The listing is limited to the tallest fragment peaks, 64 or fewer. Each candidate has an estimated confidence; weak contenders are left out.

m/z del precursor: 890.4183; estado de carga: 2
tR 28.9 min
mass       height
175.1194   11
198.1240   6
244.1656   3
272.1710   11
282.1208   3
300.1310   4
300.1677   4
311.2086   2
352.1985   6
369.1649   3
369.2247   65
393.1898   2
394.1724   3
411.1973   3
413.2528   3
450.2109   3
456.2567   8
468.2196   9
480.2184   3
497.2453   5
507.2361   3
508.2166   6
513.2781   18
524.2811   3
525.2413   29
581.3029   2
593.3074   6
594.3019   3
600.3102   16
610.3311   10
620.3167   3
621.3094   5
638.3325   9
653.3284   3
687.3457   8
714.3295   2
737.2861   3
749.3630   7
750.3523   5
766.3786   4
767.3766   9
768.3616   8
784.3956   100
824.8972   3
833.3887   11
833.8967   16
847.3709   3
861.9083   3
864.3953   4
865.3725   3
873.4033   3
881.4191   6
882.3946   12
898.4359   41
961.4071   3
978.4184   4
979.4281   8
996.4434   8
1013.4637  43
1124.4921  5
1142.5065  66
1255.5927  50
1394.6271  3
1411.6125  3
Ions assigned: 175.1194 y_1 +R, 272.1710 y_2 +P, 369.2247 y_3 +P, 456.2567 y_4 +S, 513.2781 y_5 +G, 600.3102 y_6 +S, 687.3457 y_7 +S, 784.3956 y_8 +P, 898.4359 y_9 +N, 1013.4637 y_10 +D, 507.2361 y_10++, 1142.5065 y_11 +E, 1255.5927 y_12 +L, 749.3630 y_13++ +K[+114.0429], 525.2413 b_4, 638.3325 b_5 +L, 882.3946 b_7 +ED, 996.4434 b_8 +N, 1411.6125 b_13, 352.1985 y_3-NH3, 766.3786 y_8-H2O, 1124.4921 y_11-H2O, 508.2166 b_4-NH3, 620.3167 b_5-H2O, 865.3725 b_7-NH3, 497.2453 a_4, 610.3311 a_5, 881.4191 p-H2O++, 300.1677 int GK[+114.0429], 413.2528 int GK[+114.0429]L
Potential peptides:
* [-17.0265]-QNGK[+114.0429]LEDNPSSGSPPR	0.99
Mods: cyclisation to pyroglutamate on the N-terminus and a diglycine remnant of ubiquitin on K4
Chemical formula: C72H114N24O29
Theoretical neutral mass: 1778.8184 Da
Precursor mass error: +2.1 ppm
Matched intensity: 78%
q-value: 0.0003
Species: Homo sapiens
Measured neutral mass: 1778.822 Da

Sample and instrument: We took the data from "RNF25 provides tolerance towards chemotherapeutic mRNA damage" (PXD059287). Organism of origin: Homo sapiens. The sample: strain: HAP1; material: cells; dose: 5 µM; time: 4 hours; extract: diGly (ubiquitin remnant) peptide enrichment. The protein sample was treated with trypsin for digestion. Spectra were recorded on Q Exactive Plus using HCD fragmentation.